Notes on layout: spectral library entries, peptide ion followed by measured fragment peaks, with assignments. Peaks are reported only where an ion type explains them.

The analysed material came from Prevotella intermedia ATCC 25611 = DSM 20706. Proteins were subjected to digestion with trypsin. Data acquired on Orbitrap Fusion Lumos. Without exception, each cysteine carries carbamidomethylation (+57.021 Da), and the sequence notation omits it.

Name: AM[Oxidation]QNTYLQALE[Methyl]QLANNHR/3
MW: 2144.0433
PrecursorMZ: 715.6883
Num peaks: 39
136.075 428 imm(Y)
155.081 171 b2-CH4SO
175.119 251 y1
219.080 381 b2
242.150 157 internal-LQ
249.159 206 internal-YL-CO
277.155 187 internal-YL
312.178 121 y2
313.186 129 internal-LQA
347.138 123 b3
405.213 99 internal-YLQ
426.221 128 y3
489.251 101 y8-H2O++
540.264 323 y4
594.274 107 y5-NH3
611.301 933 y5
645.831 184 y11-NH3++
654.341 109 y11++
710.884 138 y12++
724.385 558 y6
792.414 130 y13++
835.419 132 y7-NH3
838.373 88 b7
842.941 104 y14++
843.440 173 y14++ isotope
852.445 786 y7
891.449 121 y15-NH3++
899.967 102 y15++
954.989 101 y16-H2O++
955.482 355 y16-NH3++
963.990 87 y16++
964.490 179 y16++ isotope
978.476 189 y8-NH3
995.501 999 y8
1091.560 114 y9-NH3
1108.584 491 y9
1179.621 663 y10
1307.682 341 y11
1420.763 169 y12
Conf.: 0.90

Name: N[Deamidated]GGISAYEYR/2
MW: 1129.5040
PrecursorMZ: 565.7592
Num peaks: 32
86.096 105 imm(L/I)
136.075 22 imm(Y)
143.118 89 internal-GI-CO
145.061 30 a2
171.113 20 internal-GI
173.055 88 b2
175.119 42 y1
201.123 11 internal-IS
212.066 18 b3-H2O
228.134 24 internal-GGI
230.077 337 b3
258.145 12 internal-GIS
293.113 10 internal-YE
315.166 217 a4
321.155 31 y2-NH3
322.139 11 internal-SAY
338.182 124 y2
343.161 28 b4
402.198 29 a5
412.182 19 b5-H2O
430.193 13 b5
451.181 13 internal-SAYE
467.225 50 y3
483.220 10 b6-H2O
630.288 177 y4
701.325 214 y5
770.346 23 y6-H2O
771.338 17 y6-NH3
788.357 999 y6
901.440 48 y7
958.461 52 y8
1015.483 21 y9
Conf.: 0.99